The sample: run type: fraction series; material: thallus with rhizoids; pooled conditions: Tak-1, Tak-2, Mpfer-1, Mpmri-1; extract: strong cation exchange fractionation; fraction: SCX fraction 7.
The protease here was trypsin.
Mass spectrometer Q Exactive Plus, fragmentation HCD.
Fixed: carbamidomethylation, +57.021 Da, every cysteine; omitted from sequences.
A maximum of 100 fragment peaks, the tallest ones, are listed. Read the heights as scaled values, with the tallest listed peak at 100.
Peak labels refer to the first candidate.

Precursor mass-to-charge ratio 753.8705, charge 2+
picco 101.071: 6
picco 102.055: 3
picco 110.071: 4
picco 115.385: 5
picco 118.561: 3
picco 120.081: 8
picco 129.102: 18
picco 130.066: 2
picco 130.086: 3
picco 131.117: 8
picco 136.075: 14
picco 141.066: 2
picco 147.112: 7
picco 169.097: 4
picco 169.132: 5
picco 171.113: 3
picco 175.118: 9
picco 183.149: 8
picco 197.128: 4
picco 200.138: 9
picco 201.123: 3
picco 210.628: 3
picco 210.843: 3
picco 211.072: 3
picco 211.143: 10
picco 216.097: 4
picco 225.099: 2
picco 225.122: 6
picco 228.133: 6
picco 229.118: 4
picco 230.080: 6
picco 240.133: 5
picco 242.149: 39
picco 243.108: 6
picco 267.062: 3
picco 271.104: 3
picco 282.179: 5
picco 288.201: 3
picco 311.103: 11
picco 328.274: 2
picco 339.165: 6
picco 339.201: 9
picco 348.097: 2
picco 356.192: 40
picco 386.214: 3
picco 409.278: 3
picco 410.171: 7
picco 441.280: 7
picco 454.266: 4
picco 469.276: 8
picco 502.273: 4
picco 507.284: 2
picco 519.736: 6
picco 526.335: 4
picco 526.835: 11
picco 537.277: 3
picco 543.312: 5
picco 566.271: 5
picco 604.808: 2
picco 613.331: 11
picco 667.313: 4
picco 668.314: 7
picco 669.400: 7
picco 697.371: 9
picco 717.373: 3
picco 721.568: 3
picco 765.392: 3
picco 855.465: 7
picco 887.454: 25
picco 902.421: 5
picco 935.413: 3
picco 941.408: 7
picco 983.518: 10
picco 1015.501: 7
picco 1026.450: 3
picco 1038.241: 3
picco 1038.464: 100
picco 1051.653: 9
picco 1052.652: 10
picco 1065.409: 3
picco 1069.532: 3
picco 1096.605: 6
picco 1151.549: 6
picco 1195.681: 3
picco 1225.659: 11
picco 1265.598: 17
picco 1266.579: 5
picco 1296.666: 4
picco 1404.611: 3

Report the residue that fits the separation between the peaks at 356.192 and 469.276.
Gap: 113.084 | Match: leucine or isoleucine (L/I) | Residue mass: 113.084

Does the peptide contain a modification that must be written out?
No, none to report.

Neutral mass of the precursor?
1505.726 Da, from (m/z − 1.00728) × 2.

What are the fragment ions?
[(175.118, "y1"), (537.277, "y5"), (668.314, "y6"), (941.408, "y9"), (1038.464, "y10"), (519.736, "y10 2+"), (1151.549, "y11"), (1265.598, "y12"), (242.149, "b2"), (356.192, "b3"), (469.276, "b4"), (225.122, "b2-NH3"), (339.165, "b3-NH3"), (441.280, "a4"), (101.071, "Imm-Q"), (102.055, "Imm-E"), (120.081, "Imm-F")]

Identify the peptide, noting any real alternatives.
LQNLPGSEMGGFTR
Certainty: high, 99%